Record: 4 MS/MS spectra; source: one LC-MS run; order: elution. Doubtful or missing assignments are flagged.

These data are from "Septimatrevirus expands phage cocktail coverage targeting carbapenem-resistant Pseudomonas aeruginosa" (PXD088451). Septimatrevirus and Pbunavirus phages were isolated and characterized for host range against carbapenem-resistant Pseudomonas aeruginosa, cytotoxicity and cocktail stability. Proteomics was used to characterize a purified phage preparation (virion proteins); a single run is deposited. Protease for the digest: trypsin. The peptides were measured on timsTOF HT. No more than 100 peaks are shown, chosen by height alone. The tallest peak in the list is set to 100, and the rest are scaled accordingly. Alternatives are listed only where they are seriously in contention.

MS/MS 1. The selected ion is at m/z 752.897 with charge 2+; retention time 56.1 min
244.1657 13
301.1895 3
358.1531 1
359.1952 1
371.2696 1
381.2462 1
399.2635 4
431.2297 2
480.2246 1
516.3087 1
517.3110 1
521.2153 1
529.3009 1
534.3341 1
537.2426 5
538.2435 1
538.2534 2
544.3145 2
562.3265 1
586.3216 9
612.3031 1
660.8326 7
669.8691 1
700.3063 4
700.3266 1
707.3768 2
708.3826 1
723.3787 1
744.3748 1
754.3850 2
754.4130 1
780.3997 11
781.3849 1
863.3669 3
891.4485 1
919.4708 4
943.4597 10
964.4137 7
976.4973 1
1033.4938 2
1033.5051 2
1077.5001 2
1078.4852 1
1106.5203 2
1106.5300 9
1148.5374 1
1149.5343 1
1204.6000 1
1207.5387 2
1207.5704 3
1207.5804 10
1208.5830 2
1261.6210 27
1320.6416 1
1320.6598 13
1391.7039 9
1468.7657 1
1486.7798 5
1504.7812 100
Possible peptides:
  LALTYYH(cam)GGLDPK [75%]
Matched peaks: y2 at 244.17 | y3 at 359.20 | y5 at 529.30 | y6 at 586.32 | y7 at 780.40 | y8 at 943.46 | y9 at 1106.53 | y10 at 1207.57 | y11 at 1320.66 | y11²⁺ at 660.83 | y12 at 1391.70 | b4 at 399.26 | b5 at 562.33 | b7 at 919.47 | b8 at 976.50 | b9 at 1033.51 | b11 at 1261.62 | b4-H2O at 381.25 | b5-H2O at 544.31 | b6-H2O at 707.38 | a4 at 371.27 | a5 at 534.33 | prec-NH3²⁺ at 744.37 | prec at 1504.78 | internal YH(cam) at 358.15 | internal YYH(cam) at 521.22 | b6-H2O 13C at 708.38 | y10 13C at 1208.58

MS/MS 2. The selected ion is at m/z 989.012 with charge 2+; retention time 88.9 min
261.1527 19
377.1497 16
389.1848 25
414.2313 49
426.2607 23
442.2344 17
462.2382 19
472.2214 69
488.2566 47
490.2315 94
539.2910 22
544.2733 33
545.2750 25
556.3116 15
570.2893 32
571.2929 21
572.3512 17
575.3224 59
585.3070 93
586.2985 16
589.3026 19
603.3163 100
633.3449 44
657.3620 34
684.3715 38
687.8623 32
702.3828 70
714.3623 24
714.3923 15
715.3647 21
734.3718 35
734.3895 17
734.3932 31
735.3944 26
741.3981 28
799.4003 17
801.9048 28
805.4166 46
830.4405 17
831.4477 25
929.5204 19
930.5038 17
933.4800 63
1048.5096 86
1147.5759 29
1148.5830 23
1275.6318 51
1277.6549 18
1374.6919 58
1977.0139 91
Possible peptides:
  TLSGMIVGAVDGAATGMAIGGK [90%]
Matched peaks: y3 at 261.15 | y7 at 633.34 | y8 at 734.39 | y9 at 805.42 | y11 at 933.48 | y12 at 1048.51 | y13 at 1147.58 | y15 at 1275.63 | y16 at 1374.69 | y16²⁺ at 687.86 | b5 at 490.23 | b6 at 603.32 | b7 at 702.38 | b9 at 830.44 | b10 at 929.52 | b5-H2O at 472.22 | b6-H2O at 585.31 | b7-H2O at 684.37 | b8-H2O at 741.40 | a5 at 462.24 | a6 at 575.32 | prec at 1977.01 | internal LSGM at 389.18 | y13 13C at 1148.58

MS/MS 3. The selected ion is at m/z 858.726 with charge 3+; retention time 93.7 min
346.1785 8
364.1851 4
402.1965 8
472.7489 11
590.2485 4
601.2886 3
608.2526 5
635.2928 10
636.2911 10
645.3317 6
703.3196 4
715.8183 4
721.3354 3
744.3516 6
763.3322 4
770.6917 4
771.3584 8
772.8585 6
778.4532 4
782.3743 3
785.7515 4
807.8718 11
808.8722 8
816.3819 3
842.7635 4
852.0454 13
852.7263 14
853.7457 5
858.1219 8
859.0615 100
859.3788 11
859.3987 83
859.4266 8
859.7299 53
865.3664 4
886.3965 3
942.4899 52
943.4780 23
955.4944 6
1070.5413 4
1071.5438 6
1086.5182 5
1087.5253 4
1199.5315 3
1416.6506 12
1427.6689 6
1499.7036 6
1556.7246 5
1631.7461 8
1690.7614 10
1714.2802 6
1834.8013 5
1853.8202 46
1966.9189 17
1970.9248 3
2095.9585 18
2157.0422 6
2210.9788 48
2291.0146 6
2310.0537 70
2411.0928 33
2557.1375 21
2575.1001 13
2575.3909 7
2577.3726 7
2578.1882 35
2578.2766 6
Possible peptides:
  YTVDEIYDFLDKEGDN(deam)FTNFK [50%]
  YTVDEIYDFLDKEGDNFTN(deam)FK [45%]
Matched peaks under the best match: y6 at 771.36 | y7 at 886.40 | y14 at 1690.76 | y15 at 1853.82 | y16 at 1966.92 | y17 at 2095.96 | y18 at 2210.98 | y19 at 2310.05 | y19³⁺ at 770.69 | y20 at 2411.09 | b3 at 364.19 | b5 at 608.25 | b6 at 721.34 | b13 at 1631.75 | b13²⁺ at 816.38 | b3-H2O at 346.18 | b5-H2O at 590.25 | b6-H2O at 703.32 | b13-NH3²⁺ at 807.87 | prec-H2O³⁺ at 852.73

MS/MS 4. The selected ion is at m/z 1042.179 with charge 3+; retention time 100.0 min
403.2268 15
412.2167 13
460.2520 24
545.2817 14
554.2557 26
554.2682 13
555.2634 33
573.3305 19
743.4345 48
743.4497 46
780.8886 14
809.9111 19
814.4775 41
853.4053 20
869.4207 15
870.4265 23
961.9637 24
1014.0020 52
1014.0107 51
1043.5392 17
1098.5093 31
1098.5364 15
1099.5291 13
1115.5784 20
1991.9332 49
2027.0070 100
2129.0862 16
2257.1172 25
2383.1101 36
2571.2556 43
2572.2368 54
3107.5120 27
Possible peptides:
  NDPNLPAFQTPPSQGWSTADWAGIIGDIR [90%]
Matched peaks: y3 at 403.23 | y4 at 460.25 | y5 at 573.33 | y7 at 743.43 | y8 at 814.48 | y10 at 1115.58 | y14²⁺ at 780.89 | y19 at 2027.01 | y19²⁺ at 1014.00 | y24 at 2571.26 | b5 at 554.26 | b8 at 869.42 | b10 at 1098.51 | y10-NH3 at 1098.54 | b19-H2O at 1991.93